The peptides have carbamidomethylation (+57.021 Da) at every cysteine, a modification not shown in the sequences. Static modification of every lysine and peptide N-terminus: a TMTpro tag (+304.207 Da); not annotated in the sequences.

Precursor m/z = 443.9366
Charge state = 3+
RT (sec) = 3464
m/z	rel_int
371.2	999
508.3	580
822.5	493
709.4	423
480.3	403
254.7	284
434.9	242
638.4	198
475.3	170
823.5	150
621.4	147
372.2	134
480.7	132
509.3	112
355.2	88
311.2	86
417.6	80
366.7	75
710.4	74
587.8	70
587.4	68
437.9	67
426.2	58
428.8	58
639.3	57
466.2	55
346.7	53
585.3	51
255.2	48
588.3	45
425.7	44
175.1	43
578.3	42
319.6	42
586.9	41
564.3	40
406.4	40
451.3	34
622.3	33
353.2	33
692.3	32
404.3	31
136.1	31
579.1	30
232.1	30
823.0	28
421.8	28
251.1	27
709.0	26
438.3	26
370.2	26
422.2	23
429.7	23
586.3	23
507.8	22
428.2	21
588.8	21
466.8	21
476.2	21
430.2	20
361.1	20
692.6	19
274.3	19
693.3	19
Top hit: VAYALHPVR
Confidence in the match: secure, 99%
Mods: only the fixed ones
Mass error: -0.7 ppm
Bonds covered: 8 of 8
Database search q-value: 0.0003
Organism: Streptomyces formicae
Stretches of unproven order: none
Identified fragments:
| m/z | ion |
|---|---|
| 371.2 | y3 |
| 508.3 | y4 |
| 822.5 | b5 |
| 709.4 | b4 |
| 480.3 | b6 2+ |
| 254.7 | y4 2+ |
| 638.4 | b3 |
| 475.3 | b2 |
| 621.4 | y5 |
| 372.2 | y3 isotope |
| 509.3 | y4 isotope |
| 355.2 | b4 2+ |
| 311.2 | y5 2+ |
| 710.4 | b4 isotope |
| 639.3 | b3 isotope |
| 175.1 | y1 |
| 578.3 | b8 2+ |
| 622.3 | y5 isotope |
| 353.2 | y3-H2O |
| 404.3 | b1 |
| 136.1 | Imm-Y |
| 428.2 | y7 2+ |
| 476.2 | b2 isotope |
| 274.3 | y2 |

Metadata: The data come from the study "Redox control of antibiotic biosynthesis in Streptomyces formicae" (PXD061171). The sample material stems from Streptomyces formicae. The sample: material: whole-cell biomass; medium: SFM agar; time: 5 days growth. Digest: trypsin. The peptide ions were fragmented by CID; the mass spectrometer was Orbitrap Eclipse. Fragment tolerance: 0.5 m/z.